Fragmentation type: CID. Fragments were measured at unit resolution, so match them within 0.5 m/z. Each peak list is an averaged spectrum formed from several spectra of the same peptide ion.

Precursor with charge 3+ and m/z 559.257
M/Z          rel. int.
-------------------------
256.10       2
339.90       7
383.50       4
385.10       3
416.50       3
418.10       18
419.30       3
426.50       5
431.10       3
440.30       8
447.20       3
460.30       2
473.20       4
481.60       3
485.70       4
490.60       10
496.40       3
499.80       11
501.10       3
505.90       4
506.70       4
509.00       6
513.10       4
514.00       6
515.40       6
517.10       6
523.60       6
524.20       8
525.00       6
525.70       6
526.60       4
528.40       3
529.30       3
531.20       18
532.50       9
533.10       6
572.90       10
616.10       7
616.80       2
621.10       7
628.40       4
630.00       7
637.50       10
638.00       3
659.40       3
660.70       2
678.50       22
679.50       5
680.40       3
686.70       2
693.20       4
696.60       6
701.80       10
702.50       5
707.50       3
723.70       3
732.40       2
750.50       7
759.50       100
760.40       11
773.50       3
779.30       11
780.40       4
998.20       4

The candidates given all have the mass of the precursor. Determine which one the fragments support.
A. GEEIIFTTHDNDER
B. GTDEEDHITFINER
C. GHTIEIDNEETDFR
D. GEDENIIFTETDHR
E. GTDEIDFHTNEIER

GTDEEDHITFINER, candidate B.

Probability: 99%
Fragment assignments: 385.10 (b4-H2O) | 418.10 (y3) | 419.30 (y3 M+1) | 490.60 (b9-H2O++) | 499.80 (b9++) | 531.20 (y4) | 572.90 (y9++) | 637.50 (y10++) | 686.70 (b12++) | 701.80 (y11++) | 759.50 (y12++) | 779.30 (y6) | 780.40 (y6 M+1)